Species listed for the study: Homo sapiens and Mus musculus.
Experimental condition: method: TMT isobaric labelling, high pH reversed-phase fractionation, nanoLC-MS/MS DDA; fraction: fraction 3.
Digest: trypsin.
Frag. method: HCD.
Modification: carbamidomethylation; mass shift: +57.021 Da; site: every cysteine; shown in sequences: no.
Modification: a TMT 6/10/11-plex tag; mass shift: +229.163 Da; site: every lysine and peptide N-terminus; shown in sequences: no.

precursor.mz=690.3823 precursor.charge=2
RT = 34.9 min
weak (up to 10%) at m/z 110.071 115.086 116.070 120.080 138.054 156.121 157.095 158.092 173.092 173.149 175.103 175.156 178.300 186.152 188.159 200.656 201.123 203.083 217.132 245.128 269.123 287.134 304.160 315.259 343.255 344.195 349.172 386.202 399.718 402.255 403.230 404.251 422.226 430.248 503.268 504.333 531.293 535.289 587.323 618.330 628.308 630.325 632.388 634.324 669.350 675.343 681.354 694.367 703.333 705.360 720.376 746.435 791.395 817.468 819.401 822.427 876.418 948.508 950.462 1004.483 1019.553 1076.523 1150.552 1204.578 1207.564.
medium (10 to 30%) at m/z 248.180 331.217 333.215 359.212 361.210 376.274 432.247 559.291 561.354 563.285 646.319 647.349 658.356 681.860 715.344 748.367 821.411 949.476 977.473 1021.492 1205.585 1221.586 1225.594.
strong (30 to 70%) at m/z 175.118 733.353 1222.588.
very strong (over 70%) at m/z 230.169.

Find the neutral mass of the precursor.
Applying (m/z − 1.00728) × 2 yields 1378.750 Da.

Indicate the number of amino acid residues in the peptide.
Number of residues: 9.

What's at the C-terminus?
K, lysine.

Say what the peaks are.
230.169,tag ion
333.215,a1
361.210,b1
376.274,y1
404.251,a2
432.247,b2
504.333,y2
535.289,a3
561.354,y3
563.285,b3
632.388,y4
634.324,b4
681.860,precursor-NH3 2+
720.376,a5
746.435,y5
748.367,b5
817.468,y6
819.401,b6
876.418,b7
948.508,y7
1004.483,b8
1019.553,y8

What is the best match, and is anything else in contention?
MAMANAGQK (prob. 0.99)

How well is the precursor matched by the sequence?
The calculated m/z comes out at 690.3806, for an error of +2.4 ppm.